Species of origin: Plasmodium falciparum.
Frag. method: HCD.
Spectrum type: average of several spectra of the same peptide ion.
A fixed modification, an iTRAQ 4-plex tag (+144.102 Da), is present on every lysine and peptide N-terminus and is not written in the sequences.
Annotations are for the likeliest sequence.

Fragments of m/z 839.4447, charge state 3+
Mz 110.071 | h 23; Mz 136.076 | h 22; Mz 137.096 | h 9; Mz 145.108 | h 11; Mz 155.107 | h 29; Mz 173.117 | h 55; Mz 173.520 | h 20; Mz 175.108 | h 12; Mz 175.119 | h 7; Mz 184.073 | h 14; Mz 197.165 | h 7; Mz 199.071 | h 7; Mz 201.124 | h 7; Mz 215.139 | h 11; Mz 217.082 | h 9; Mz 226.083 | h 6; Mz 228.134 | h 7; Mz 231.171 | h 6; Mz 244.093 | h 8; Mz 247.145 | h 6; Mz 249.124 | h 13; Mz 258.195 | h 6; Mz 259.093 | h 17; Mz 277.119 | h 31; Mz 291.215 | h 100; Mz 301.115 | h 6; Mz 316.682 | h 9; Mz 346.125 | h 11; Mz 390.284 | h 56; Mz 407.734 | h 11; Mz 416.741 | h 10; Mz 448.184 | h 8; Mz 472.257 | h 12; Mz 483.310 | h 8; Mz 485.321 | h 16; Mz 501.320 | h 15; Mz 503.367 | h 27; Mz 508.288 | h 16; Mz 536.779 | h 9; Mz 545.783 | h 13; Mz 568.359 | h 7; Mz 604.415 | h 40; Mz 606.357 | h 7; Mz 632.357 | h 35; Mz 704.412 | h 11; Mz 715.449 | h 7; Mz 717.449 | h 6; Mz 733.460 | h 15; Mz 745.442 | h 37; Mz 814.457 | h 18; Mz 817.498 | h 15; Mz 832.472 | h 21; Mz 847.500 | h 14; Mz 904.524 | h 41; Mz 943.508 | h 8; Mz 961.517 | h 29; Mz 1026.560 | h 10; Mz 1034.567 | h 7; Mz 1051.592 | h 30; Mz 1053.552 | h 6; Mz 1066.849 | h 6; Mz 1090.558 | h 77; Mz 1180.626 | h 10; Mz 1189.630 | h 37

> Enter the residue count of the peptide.
A total of 19 residues.

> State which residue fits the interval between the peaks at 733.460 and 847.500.
Gap of 114.040 observed, consistent with residue mass 114.043 for asparagine (N).

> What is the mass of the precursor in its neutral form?
Take the m/z, subtract 1.00728, multiply what remains by 3, and you get 2515.312 Da.

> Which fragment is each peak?
291.215 is y1, 1090.558 is b8, 390.284 is y2, 904.524 is y7, 604.415 is y4, 1189.630 is b9, 745.442 is b5, 632.357 is b4, 277.119 is int(FE), 1051.592 is y8, 961.517 is b7, 503.367 is y3, 832.472 is b6, 814.457 is b6-18, 259.093 is int(EE), 485.321 is b3, 733.460 is y5, 847.500 is y6, 249.124 is int(FE-28), 215.139 is int(TL), 346.125 is int(SEE), 145.108 is whole tag, 1026.560 is b8-64, 1180.626 is y9, 217.082 is int(SE), 244.093 is int(NE), 448.184 is int(EFGN), 943.508 is b7-18, 1034.567 is y8-17, 715.449 is y5-18, 568.359 is b4-64, 199.071 is int(SE-18), 228.134 is int(LN), 201.124 is int(LS), 301.115 is int(GNE), 247.145 is int(VF), 258.195 is b1, 717.449 is a5, 226.083 is int(NE-18)

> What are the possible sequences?
LLNM[Oxidation]LSEEVFEFGNETLVK
Probability correct: 99%
Could also be: none close

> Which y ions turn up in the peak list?
y1, y2, y3, y4, y5, y6, y7, y8 and y9.

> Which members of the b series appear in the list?
b1, b3, b4, b5, b6, b7, b8 and b9.